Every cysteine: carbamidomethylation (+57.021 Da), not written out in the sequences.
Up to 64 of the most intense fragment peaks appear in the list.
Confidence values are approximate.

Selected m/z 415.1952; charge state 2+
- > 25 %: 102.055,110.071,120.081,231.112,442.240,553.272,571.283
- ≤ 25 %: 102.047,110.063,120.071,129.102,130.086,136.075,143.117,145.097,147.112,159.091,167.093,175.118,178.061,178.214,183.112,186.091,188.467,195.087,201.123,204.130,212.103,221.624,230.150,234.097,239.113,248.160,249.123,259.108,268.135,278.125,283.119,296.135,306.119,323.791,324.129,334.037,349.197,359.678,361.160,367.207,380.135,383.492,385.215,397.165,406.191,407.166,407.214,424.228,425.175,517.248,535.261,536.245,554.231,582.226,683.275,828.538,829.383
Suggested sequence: [Gln->pyro-Glu]-QFEGHTK (0.99)
Modifications: cyclisation to pyroglutamate on the N-terminus | Elemental formula: C37H52N10O12 | Bond coverage: 6 of 6 | Measured neutral mass: 828.376 Da
Fragment assignments: a2 at 231.112; imm(F) at 120.081; y5-H2O at 553.272; y4 at 442.240; imm(E) at 102.055; imm(H) at 110.071; y5 at 571.283; y2 at 248.160; internal GH at 195.087; y4-H2O at 424.228; internal GHT at 296.135; y1-H2O at 129.102; y1 at 147.112; internal EGH at 324.129; y3-H2O at 367.207; internal EGH-H2O at 306.119; b2 at 259.108; a5 at 554.231; precursor at 829.383; internal GHT-H2O at 278.125; internal EGHT at 425.175; y3 at 385.215; internal GH-CO at 167.093; precursor-H2O^2+ at 406.191; internal HT at 239.113; y1-NH3 at 130.086; y2-H2O at 230.150; b5 at 582.226; y6^2+ at 359.678; b6 at 683.275; y4^2+ at 221.624

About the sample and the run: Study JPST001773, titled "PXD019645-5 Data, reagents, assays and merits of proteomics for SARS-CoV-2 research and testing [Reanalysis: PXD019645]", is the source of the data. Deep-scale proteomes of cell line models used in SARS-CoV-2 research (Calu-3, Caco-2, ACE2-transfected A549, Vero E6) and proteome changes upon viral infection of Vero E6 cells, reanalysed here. The enzyme used for digestion was trypsin. The experiment used Orbitrap Fusion Lumos as its mass spectrometer.